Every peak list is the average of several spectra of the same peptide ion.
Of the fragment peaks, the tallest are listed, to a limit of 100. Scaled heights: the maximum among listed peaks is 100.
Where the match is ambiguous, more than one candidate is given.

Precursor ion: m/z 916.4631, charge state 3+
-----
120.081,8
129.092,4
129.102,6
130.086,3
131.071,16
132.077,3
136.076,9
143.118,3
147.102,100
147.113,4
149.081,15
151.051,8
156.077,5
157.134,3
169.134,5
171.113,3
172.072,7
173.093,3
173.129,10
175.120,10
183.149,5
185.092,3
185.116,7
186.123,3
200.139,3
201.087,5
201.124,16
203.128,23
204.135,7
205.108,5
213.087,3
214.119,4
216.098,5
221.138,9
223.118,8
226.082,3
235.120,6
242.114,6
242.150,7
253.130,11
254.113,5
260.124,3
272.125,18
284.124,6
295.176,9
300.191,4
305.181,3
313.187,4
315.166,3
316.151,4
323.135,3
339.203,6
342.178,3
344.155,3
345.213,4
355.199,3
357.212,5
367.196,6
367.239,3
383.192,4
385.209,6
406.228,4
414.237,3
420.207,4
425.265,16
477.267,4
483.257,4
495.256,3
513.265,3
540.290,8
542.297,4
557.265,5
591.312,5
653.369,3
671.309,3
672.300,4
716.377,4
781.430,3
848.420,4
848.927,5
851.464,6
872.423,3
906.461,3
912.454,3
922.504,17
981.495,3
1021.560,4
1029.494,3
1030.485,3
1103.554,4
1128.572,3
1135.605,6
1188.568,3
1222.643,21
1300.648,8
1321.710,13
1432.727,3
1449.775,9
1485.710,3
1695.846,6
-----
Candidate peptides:
1. SLVNQPDAVGAPINAGDFAEQIN(deam)HIR (confident)
Modifications: deamidation on N23
Formula: C119H187N35O40
Species: Escherichia coli
Peak annotations: imm(F) at 120.081 | a(2)+ at 173.129 | y(1)+ at 175.120 | b(2)+ at 201.124 | b(3)+ at 300.191 | b(4)+ at 414.237 | y(3)+ at 425.265 | y(4)+ at 540.290 | b(5)+ at 542.297 | y(5)+ at 653.369 | y(6)+ at 781.430 | y(15)++ at 848.420 | y(15)++ 13C at 848.927 | b(9)-H2O+ at 906.461 | y(17)++ at 912.454 | b(10)+ at 981.495 | y(21)++ at 1103.554 | y(9)+ at 1128.572 | y(11)+ at 1300.648 | y(25)-H2O++ at 1321.710 | y(13)+ at 1485.710 | y(15)+ at 1695.846

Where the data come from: The sample analysed here came from Escherichia coli. MS2 fragmentation method: HCD.